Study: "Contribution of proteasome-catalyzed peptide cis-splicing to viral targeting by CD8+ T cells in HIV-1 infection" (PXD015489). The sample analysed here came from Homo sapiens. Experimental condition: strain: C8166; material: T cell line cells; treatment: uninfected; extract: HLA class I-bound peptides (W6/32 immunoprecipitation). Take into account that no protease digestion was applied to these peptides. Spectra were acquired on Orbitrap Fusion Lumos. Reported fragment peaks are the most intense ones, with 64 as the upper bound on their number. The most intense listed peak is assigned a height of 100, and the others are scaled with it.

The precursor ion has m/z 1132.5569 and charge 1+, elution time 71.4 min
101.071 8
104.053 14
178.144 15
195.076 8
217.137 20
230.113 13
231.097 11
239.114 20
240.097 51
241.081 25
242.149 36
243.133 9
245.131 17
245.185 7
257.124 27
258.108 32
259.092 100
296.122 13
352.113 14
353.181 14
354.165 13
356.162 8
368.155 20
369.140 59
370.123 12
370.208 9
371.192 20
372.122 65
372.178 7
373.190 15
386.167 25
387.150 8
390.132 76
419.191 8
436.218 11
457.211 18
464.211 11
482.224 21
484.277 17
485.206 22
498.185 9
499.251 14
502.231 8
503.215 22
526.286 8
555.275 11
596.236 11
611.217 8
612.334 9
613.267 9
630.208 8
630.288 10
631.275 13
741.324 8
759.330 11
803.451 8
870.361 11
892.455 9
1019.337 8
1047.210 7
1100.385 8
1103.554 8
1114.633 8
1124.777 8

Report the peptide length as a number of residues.
Residue count: 9.

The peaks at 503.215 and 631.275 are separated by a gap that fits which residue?
The observed gap, 128.060, agrees with the residue mass of glutamine (Q), 128.059.

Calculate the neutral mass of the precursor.
1131.550 Da = 1 × (m/z − 1.00728).

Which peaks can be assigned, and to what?
245.185 y2 +LL | 259.092 b2 +EE | 390.132 b3 +M | 503.215 b4 +L | 631.275 b5 +Q | 759.330 b6 +Q | 484.277 y4-H2O | 612.334 y5-H2O | 485.206 b4-H2O | 613.267 b5-H2O | 741.324 b6-H2O | 870.361 b7-H2O | 231.097 a2 | 353.181 internal QEL-H2O | 368.155 internal QQE-H2O | 370.208 internal LQQ | 371.192 internal QEL | 373.190 internal MLQ | 386.167 internal QQE | 499.251 internal LQQE | 502.231 internal EMLQ | 101.071 imm. Q | 104.053 imm. M

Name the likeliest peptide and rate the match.
EEMLQQELL - 99%